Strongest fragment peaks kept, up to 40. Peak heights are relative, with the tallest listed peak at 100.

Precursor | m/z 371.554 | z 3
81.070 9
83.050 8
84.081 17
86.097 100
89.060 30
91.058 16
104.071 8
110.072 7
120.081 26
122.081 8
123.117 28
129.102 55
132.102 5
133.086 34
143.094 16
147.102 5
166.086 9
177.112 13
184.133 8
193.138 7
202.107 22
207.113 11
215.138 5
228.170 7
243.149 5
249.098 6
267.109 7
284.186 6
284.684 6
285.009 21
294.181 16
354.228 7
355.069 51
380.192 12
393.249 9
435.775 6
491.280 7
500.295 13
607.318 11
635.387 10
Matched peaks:
166.086	y1
294.181	y2
393.249	y3
380.192	b3
607.318	b5
491.280	y8-H2O^2+
215.138	a2
84.081	imm. K-NH3
86.097	imm. L/I
110.072	imm. H
120.081	imm. F
Proposed peptide: LEHLNIVKF
Conf.: 0.99
Alternatives: none found
Explained intensity: 34%
Bonds covered: 5 of 8
Protein: Nuclear receptor-binding protein (NRBP1, Q9UHY1)
Observed mass: 1111.640 Da
Order not fixed by the main ion series: L1-H3, L4-N5

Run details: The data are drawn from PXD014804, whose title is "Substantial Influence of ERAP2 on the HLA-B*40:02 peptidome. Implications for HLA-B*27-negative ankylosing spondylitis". Taxon: Homo sapiens. Sample details: strain: HMy2.C1R transfected with HLA-B*40:02; material: B lymphoblastoid cells; extract: HLA class I-bound peptides (W6/32 immunoaffinity, acid elution). Enzyme: none (no digestion step). Fragmentation: HCD; instrument: Q Exactive.